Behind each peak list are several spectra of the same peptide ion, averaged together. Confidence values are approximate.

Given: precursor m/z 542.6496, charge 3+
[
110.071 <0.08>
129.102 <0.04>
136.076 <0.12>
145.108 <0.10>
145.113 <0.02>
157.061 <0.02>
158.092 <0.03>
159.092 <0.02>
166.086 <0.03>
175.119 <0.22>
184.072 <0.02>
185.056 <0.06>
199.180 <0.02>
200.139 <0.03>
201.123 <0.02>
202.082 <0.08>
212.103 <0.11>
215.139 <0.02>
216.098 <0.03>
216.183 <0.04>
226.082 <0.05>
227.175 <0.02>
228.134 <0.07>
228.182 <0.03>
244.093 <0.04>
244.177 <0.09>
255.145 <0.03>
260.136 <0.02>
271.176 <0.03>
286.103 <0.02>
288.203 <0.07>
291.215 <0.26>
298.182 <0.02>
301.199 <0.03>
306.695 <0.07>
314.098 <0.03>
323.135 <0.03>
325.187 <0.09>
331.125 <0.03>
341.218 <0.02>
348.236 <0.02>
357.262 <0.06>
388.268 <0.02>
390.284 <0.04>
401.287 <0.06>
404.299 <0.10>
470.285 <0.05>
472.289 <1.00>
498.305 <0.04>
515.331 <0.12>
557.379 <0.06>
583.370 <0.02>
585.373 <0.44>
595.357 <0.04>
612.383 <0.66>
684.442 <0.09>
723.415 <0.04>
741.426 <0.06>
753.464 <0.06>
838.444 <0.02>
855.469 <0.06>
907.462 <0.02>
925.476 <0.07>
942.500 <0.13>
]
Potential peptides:
#1 [iTRAQ4plex]-VIDIVSNEPNLLR [almost certain, 99%]
Mods: an iTRAQ 4-plex tag on the N-terminus; Molecular formula: C69[13C]3H124N19[15N]O22; Calculated mass: 1624.9270 Da; Explained intensity: 79%; Backbone bonds with an ion: 12 of 12; Stretches of unproven order: none
Peaks accounted for:
y1 175.119
y2 288.203
y3 401.287
y4 515.331
y5 612.383
y5++ 306.695
y6 741.426
y7 855.469
y8 942.500
b1 244.177
b2 357.262
b3 472.289
b4 585.373
b5 684.442
y1-NH3 158.092
y2-NH3 271.176
y4-NH3 498.305
y5-NH3 595.357
y5-NH3++ 298.182
y6-H2O 723.415
y7-NH3 838.444
y8-NH3 925.476
b6-H2O 753.464
a1 216.183
a4 557.379
internal SN-H2O 184.072
internal LL-CO 199.180
internal NL-CO 200.139
internal SN 202.082
internal PN 212.103
internal NE-CO 216.098
internal NE-H2O 226.082
internal LL 227.175
internal NL 228.134
internal NE 244.093
internal PNL 325.187
internal SNE 331.125
internal NLL 341.218
whole tag 145.108

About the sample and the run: Material from Plasmodium falciparum was analysed. The experiment used HCD for fragmentation.